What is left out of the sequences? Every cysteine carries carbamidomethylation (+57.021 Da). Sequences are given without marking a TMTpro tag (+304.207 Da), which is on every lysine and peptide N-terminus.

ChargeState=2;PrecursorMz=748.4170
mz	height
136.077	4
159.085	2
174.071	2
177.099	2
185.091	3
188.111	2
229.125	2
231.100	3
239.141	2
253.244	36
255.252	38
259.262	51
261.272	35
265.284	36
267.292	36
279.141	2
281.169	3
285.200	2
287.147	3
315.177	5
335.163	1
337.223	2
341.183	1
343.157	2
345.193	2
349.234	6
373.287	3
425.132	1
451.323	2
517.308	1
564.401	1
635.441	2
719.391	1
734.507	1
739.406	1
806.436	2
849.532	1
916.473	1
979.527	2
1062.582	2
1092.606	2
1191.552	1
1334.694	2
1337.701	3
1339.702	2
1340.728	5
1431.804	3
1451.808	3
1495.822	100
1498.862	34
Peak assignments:
mz,ion
517.308,y_4
1062.582,y_9
979.527,b_6
1092.606,b_7
739.406,prec-H2O++
1495.822,prec
Best candidate: ETLTTELQTR
Confidence: 90%
Formula: C57[13C]7H111N15[15N]2O23
Mass error: -1.3 ppm
Backbone bonds with an ion: 3 of 9
Protein's organism: Cricetulus griseus

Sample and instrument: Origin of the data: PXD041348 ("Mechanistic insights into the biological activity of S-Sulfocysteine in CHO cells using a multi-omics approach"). Source organism: Cricetulus griseus. Recorded for this sample: run type: fraction series; strain: CHO-K1 GS; material: cells; extract: tryptic peptides, high pH reversed-phase fraction; fraction: fraction 1. Proteins were cut into peptides with trypsin. Acquired on timsTOF Pro.